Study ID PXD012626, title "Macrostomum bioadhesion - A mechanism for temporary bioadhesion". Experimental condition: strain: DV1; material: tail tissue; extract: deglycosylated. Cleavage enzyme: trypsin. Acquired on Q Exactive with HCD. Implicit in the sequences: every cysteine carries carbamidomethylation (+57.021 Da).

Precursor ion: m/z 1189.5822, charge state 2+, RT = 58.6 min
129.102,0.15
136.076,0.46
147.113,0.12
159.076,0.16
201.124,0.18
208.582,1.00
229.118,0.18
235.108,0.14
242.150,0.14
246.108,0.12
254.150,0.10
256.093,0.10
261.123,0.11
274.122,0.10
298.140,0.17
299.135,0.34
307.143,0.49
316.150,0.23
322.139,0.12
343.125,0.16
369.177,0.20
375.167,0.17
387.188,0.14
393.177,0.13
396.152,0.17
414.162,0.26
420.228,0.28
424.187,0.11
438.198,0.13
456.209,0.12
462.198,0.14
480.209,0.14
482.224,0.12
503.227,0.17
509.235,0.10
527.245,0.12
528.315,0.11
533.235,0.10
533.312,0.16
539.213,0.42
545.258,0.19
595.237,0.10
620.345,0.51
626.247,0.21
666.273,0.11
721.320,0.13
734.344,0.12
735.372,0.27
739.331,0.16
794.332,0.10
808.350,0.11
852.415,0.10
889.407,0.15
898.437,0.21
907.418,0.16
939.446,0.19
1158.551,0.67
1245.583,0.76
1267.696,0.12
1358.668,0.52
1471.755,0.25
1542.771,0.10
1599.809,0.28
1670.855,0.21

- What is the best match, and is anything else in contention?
  1. LDSASAYAGAIISPYYDSLLCK - 99%

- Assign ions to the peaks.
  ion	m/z
y1	147.113
y2	307.143
y3	420.228
y4	533.312
y5	620.345
y6	735.372
y7	898.437
y9	1158.551
y10	1245.583
y11	1358.668
y12	1471.755
y14	1599.809
y15	1670.855
b2	229.118
b3	316.150
b4	387.188
b6	545.258
b10	907.418
y1-18	129.102
b3-18	298.140
b4-18	369.177
b5-18	456.209
b6-18	527.245
b10-18	889.407
a2	201.124
int(SA)	159.076
int(AY)	235.108
int(GAI)	242.150
int(SAS)	246.108
int(PY)	261.123
int(LC)	274.122
int(SAY)	322.139
int(ASAY)	393.177
int(PYY)	424.187
int(PYYD)	539.213
int(PYYDS)	626.247
int(PYYDSL)	739.331
Imm-Y	136.076

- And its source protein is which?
  Pyruvate carboxylase (BOX15_Mlig020473g1, A0A267EZ96), residues 424 to 445 (shared; other genes: 8).